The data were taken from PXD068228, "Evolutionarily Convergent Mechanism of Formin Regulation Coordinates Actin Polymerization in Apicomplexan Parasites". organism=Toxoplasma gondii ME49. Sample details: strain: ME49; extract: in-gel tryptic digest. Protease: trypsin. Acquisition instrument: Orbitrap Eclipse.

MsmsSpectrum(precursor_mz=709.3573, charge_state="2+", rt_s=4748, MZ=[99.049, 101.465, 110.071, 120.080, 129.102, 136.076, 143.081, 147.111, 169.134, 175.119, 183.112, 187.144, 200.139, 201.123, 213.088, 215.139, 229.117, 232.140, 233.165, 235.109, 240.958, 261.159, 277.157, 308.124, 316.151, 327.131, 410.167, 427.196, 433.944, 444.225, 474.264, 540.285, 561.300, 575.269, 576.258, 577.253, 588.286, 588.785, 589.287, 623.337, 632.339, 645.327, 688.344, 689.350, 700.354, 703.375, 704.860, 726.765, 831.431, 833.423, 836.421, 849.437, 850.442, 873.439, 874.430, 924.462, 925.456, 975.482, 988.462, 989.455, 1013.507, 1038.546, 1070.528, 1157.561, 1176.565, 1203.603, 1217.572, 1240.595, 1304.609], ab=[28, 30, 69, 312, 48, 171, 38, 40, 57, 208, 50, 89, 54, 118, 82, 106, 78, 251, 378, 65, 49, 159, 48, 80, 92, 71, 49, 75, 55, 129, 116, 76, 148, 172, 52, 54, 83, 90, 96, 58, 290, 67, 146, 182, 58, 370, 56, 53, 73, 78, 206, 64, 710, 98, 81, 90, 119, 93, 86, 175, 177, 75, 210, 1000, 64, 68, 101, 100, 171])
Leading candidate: LFSGYFAASGLER (99%)
Formula: C66H96N16O19
Theoretical neutral mass: 1416.7038 Da
Bonds covered: 9 of 12
From protein: Glutathione s-transferase, n-terminal domain containing protein (TGME49_306030, A0A125YIG5)
Residues: 66-78
Organism: Toxoplasma gondii
Observed mass: 1416.700 Da
What each peak is:
ion	m/z
F immonium	120.080
Y immonium	136.076
internal AA	143.081
y1	175.119
a2	233.165
internal FS	235.109
b2	261.159
internal SGY	308.124
y4	474.264
y5	561.300
y6	632.339
parent-H2O^2	700.354
y7	703.375
y8-NH3	833.423
y8	850.442
y9	1013.507
y10	1070.528
y11	1157.561